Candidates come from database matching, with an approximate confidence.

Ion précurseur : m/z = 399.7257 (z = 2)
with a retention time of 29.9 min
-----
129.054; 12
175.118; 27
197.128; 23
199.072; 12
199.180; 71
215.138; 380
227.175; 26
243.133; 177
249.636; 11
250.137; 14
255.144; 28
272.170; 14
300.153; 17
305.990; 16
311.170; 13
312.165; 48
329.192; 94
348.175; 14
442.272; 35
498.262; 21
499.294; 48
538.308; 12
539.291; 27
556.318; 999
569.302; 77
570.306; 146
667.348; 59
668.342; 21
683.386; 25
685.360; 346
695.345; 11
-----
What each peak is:
175.118 y1
215.138 a2
243.133 b2
255.144 y2-NH3
272.170 y2
300.153 b3
312.165 y3-NH3
329.192 y3
442.272 y4
499.294 y5
539.291 y6-NH3
556.318 y6
667.348 y7-H2O
685.360 y7
Peptide matches:
1. LEGGLGPR (0.99)
Modified residues: none; Elemental formula: C34H59N11O11; Precursor mass error: -3.4 ppm; Intensity explained: 81%; Precursor neutral mass: 797.437 Da

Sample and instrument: organism=Homo sapiens. Which fragmentation method? HCD.